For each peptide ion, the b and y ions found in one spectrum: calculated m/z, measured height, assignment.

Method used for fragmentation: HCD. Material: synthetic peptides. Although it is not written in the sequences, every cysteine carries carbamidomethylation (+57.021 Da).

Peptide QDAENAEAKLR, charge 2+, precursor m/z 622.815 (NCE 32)
(175.12,42) <y(1)>, (244.09,44) <b(2)>, (288.20,31) <y(2)>, (315.13,34) <b(3)>
(344.21,4) <y(6)++>, (401.23,20) <y(7)++>, (416.30,21) <y(3)>, (444.17,8) <b(4)>
(465.75,11) <y(8)++>, (487.34,58) <y(4)>, (501.27,33) <y(9)++>, (558.79,16) <y(10)++>
(616.38,71) <y(5)>, (629.25,1) <b(6)>, (687.41,73) <y(6)>, (758.30,1) <b(7)>
(801.46,100) <y(7)>, (829.33,1) <b(8)>, (930.50,49) <y(8)>, (1001.54,66) <y(9)>
(1070.51,3) <b(10)>, (1116.56,24) <y(10)>

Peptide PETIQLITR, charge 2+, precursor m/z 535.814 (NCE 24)
(175.12,5) <y(1)>, (227.10,56) <b(2)>, (276.17,9) <y(2)>, (328.15,20) <b(3)>
(389.25,12) <y(3)>, (441.23,10) <b(4)>, (502.33,16) <y(4)>, (569.29,8) <b(5)>
(630.39,43) <y(5)>, (682.38,7) <b(6)>, (743.48,23) <y(6)>, (795.46,3) <b(7)>
(844.53,100) <y(7)>, (896.51,2) <b(8)>, (973.57,24) <y(8)>

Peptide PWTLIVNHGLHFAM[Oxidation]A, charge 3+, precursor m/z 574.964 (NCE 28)
(237.09,69) <y(2)>, (284.14,95) <b(2)>, (308.13,22) <y(3)>, (385.19,28) <b(3)>
(450.21,13) <y(8)++>, (455.20,13) <y(4)>, (481.27,12) <b(8)++>, (498.27,20) <b(4)>
(507.23,9) <y(9)++>, (509.78,8) <b(9)++>, (556.77,10) <y(10)++>, (592.25,13) <y(5)>
(611.36,20) <b(5)>, (613.31,19) <y(11)++>, (634.85,70) <b(11)++>, (669.85,24) <y(12)++>
(705.34,5) <y(6)>, (708.38,20) <b(12)++>, (710.42,8) <b(6)>, (720.38,100) <y(13)++>
(743.90,31) <b(13)++>, (762.36,20) <y(7)>, (813.42,43) <y(14)++>, (817.42,4) <b(14)++>
(824.47,5) <b(7)>, (899.42,9) <y(8)>, (1013.46,13) <y(9)>, (1112.53,9) <y(10)>
(1131.63,5) <b(10)>, (1225.61,4) <y(11)>

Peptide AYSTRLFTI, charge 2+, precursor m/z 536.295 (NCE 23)
(132.10,19) <y(1)>, (233.15,44) <y(2)>, (235.11,38) <b(2)>, (322.14,5) <b(3)>
(346.69,1) <b(6)++>, (380.22,5) <y(3)>, (419.25,2) <y(7)++>, (420.22,3) <b(7)++>
(470.75,12) <b(8)++>, (493.30,1) <y(4)>, (500.78,6) <y(8)++>, (579.29,7) <b(5)>
(649.40,3) <y(5)>, (692.37,11) <b(6)>, (750.45,10) <y(6)>, (837.48,100) <y(7)>
(839.44,40) <b(7)>, (940.49,23) <b(8)>, (1000.55,2) <y(8)>

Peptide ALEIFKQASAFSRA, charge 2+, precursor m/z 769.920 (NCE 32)
(185.13,73) <b(2)>, (246.16,3) <y(2)>, (314.17,100) <b(3)>, (333.19,7) <y(3)>
(427.26,26) <b(4)>, (480.26,9) <y(4)>, (483.26,24) <y(9)++>, (551.29,10) <y(5)>
(556.80,16) <y(10)++>, (574.32,8) <b(5)>, (613.34,17) <y(11)++>, (638.33,33) <y(6)>
(677.86,24) <y(12)++>, (709.36,59) <y(7)>, (725.40,6) <b(13)++>, (734.40,20) <y(13)++>
(830.48,11) <b(7)>, (837.42,100) <y(8)>, (901.51,5) <b(8)>, (965.52,71) <y(9)>
(1112.58,87) <y(10)>, (1225.67,20) <y(11)>, (1354.71,9) <y(12)>

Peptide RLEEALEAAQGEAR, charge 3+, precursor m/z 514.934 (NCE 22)
(175.12,4) <y(1)>, (216.61,1) <y(4)++>, (246.16,11) <y(2)>, (264.64,1) <b(4)++>
(270.19,1) <b(2)>, (280.64,21) <y(5)++>, (300.16,6) <b(5)++>, (316.16,19) <y(6)++>
(351.68,19) <y(7)++>, (356.70,17) <b(6)++>, (375.20,8) <y(3)>, (399.24,2) <b(3)>
(416.20,11) <y(8)++>, (421.22,68) <b(7)++>, (432.22,100) <y(4)>, (456.74,98) <b(8)++>
(472.74,4) <y(9)++>, (492.26,41) <b(9)++>, (528.28,6) <b(4)>, (556.29,4) <b(10)++>
(560.28,85) <y(5)>, (584.80,7) <b(11)++>, (599.31,51) <b(5)>, (631.32,50) <y(6)>
(649.32,1) <b(12)++>, (684.84,1) <b(13)++>, (702.35,37) <y(7)>, (712.40,42) <b(6)>
(831.40,15) <y(8)>, (841.44,49) <b(7)>, (912.48,27) <b(8)>, (944.48,1) <y(9)>
(983.52,11) <b(9)>, (1111.57,1) <b(10)>

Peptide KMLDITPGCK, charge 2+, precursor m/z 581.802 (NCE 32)
(147.11,9) <y(1)>, (260.14,9) <b(2)>, (307.14,10) <y(2)>, (364.16,6) <y(3)>
(373.23,6) <b(3)>, (461.22,100) <y(4)>, (488.25,8) <b(4)>, (562.27,24) <y(5)>
(601.34,5) <b(5)>, (675.35,16) <y(6)>, (702.39,8) <b(6)>, (790.38,24) <y(7)>
(856.46,3) <b(8)>, (903.46,49) <y(8)>, (1016.49,3) <b(9)>, (1034.50,33) <y(9)>

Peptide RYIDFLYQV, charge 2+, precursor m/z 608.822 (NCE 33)
(118.09,6) <y(1)>, (246.14,12) <y(2)>, (409.21,4) <y(3)>, (433.26,2) <b(3)>
(548.28,33) <b(4)>, (695.35,54) <b(5)>, (808.44,100) <b(6)>, (971.50,47) <b(7)>
(1099.56,11) <b(8)>